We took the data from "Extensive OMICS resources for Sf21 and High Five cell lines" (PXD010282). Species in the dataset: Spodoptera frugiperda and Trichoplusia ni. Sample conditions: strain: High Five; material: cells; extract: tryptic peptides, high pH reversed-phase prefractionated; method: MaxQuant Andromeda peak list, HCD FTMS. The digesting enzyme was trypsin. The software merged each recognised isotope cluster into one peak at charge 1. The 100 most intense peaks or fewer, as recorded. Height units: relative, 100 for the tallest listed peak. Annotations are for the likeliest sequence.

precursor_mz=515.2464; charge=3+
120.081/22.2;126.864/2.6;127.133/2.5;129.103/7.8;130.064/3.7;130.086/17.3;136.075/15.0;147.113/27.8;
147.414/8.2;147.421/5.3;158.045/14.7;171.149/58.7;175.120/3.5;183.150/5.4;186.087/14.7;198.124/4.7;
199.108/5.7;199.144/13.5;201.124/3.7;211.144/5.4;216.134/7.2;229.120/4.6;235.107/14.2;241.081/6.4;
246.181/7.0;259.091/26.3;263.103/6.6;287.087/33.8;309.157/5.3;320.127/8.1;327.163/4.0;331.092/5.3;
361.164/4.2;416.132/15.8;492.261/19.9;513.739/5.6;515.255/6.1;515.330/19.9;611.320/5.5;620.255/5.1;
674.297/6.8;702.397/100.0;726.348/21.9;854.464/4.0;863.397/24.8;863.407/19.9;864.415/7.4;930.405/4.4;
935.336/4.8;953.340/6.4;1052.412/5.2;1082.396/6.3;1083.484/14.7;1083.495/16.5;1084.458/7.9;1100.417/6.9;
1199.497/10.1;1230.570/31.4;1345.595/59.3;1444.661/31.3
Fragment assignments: y(1) +K (147.113) | y(2) +V (246.181) | y(5) +MSF (611.320) | y(6) +D (726.348) | y(7) +H (863.407) | y(9) +GY (1083.495) | y(10) +F (1230.570) | y(11) +D (1345.595) | y(12) +V (1444.661) | b(2) +VV (199.144) | y(1)-H2O (129.103) | y(1)-NH3 (130.086) | a(2) (171.149) | int SF (235.107) | int DF (263.103) | int DFG (320.127) | immonium F (120.081) | immonium Y (136.075) | y(7) M+1 (864.415)
Rank 1: VVDFGYHDMSFVK (very high)
Modified residues: none; Molecular formula: C72H102N16O20S; Intensity explained: 46%; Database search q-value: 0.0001; Organism: Trichoplusia ni